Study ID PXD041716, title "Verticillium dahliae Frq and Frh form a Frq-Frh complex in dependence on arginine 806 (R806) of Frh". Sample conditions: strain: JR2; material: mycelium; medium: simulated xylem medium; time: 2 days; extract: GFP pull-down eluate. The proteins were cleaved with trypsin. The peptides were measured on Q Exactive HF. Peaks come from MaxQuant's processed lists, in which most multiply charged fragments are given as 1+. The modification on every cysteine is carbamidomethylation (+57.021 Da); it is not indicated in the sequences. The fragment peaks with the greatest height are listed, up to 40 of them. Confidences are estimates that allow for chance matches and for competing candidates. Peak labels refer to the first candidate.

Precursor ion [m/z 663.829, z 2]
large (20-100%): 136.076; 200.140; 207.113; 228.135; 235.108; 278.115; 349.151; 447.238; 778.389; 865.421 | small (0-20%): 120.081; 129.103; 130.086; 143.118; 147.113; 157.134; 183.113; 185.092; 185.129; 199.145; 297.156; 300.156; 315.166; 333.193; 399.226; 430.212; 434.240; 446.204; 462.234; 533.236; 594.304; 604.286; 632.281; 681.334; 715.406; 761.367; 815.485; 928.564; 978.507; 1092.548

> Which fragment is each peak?
147.113 (y1 +K), 333.193 (y2 +W), 447.238 (y3 +N), 594.304 (y4 +F), 681.334 (y5 +S), 778.389 (y6 +P), 865.421 (y7 +S), 978.507 (y8 +L), 1092.548 (y9 +N), 235.108 (b2 +AY), 349.151 (b3 +N), 462.234 (b4 +L), 129.103 (y1-H2O), 130.086 (y1-NH3), 430.212 (y3-NH3), 761.367 (y6-NH3), 207.113 (a2), 434.240 (a4), 185.092 (int SP), 200.140 (int NL-CO), 228.135 (int NL), 278.115 (int YN), 297.156 (int NLS-H2O), 315.166 (int NLS), 446.204 (int PSFN), 632.281 (int PSFNW), 120.081 (Imm-F), 136.076 (Imm-Y)

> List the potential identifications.
* AYNLSPSFNWK [firm, 99%]

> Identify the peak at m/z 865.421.
The peak at m/z 865.421 comes from y7, that is, the last 7 residues (SPSFNWK), charge 1+.

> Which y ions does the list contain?
y1, y2, y3, y4, y5, y6, y7, y8 and y9.